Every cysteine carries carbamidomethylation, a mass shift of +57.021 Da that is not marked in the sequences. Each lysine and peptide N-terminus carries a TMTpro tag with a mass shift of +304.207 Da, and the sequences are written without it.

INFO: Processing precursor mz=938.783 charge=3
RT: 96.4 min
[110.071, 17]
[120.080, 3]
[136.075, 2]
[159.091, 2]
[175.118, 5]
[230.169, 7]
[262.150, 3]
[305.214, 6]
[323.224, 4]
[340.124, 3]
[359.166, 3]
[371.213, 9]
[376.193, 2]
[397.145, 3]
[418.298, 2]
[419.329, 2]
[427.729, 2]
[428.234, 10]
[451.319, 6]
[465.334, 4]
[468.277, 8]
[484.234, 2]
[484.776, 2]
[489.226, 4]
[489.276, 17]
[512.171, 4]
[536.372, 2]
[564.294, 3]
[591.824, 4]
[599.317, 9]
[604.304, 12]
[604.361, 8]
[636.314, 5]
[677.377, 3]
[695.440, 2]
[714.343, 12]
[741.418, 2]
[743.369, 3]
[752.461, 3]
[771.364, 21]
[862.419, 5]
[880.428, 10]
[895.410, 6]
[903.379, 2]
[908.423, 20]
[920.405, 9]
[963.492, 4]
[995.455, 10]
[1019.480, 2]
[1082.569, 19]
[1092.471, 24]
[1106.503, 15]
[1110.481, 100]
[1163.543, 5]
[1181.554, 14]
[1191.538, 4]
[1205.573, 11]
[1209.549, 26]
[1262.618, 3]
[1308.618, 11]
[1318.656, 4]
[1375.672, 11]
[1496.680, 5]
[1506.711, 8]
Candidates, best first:
1. YMN(deam)GHSDVVMGLVSVNSDDLNSR [almost certain, 99%]
Elemental formula: C111[13C]7H189N31[15N]2O42S2
Matched intensity: 77%
Bonds covered: 20 of 22
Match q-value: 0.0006
Source protein: Cystathionine gamma-lyase (Cth, Q8VCN5)
Residues: 212-234
Species: Mus musculus
Precursor neutral mass: 2813.327 Da
Stretches of unproven order: N16-D18
Fragment annotation: [(175.118, "y1"), (262.150, "y2"), (376.193, "y3"), (489.276, "y4"), (604.304, "y5"), (920.405, "y8"), (1019.480, "y9"), (1106.503, "y10"), (1205.573, "y11"), (1318.656, "y12"), (1375.672, "y13"), (1506.711, "y14"), (468.277, "b1"), (599.317, "b2"), (714.343, "b3"), (771.364, "b4"), (908.423, "b5"), (995.455, "b6"), (1110.481, "b7"), (1209.549, "b8"), (1308.618, "b9"), (1496.680, "b11"), (1163.543, "b19++"), (359.166, "y3-NH3"), (903.379, "y8-NH3"), (489.226, "b6-H2O++"), (1092.471, "b7-H2O"), (1191.538, "b8-H2O"), (743.369, "a4"), (880.428, "a5"), (1181.554, "a8"), (340.124, "HSD internal"), (397.145, "N(deam)GHS internal"), (110.071, "imm(H)"), (136.075, "imm(Y)"), (305.214, "tag ion")]

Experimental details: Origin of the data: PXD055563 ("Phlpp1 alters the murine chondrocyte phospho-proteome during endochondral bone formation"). This sample is of Mus musculus origin. Protein digestion was performed with trypsin. For these measurements the instrument was Orbitrap Fusion Lumos.